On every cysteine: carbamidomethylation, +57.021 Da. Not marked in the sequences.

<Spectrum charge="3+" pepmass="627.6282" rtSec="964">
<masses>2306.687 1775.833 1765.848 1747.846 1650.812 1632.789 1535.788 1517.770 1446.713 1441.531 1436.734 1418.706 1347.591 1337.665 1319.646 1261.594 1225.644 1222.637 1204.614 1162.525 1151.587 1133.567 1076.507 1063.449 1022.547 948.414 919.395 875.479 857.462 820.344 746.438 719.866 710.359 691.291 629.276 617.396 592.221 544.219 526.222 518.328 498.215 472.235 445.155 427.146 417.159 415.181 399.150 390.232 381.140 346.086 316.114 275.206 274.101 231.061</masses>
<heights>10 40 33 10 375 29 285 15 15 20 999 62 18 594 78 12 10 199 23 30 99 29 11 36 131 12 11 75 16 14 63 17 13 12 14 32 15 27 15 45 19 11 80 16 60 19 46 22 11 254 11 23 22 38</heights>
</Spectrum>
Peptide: DDDVVDAEFEEVKDKK 99%
Mods: none; Mass error: -3.2 ppm; Intensity explained: 90%
Annotation:
231.061 b2
275.206 y2
316.114 int(DAE)
346.086 b3
390.232 y3
415.181 int(VDAE)
417.159 a4
427.146 b4-18
445.155 b4
472.235 int(EVKD)
518.328 y4
544.219 b5
617.396 y5
710.359 y12-17^2+
746.438 y6
857.462 y7-18
875.479 y7
1022.547 y8
1133.567 y9-18
1151.587 y9
1204.614 y10-18
1222.637 y10
1319.646 y11-18
1337.665 y11
1418.706 y12-18
1436.734 y12
1517.770 y13-18
1535.788 y13
1632.789 y14-18
1650.812 y14
1747.846 y15-18
1765.848 y15

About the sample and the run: The digesting enzyme was trypsin. Acquisition instrument: timsTOF Pro.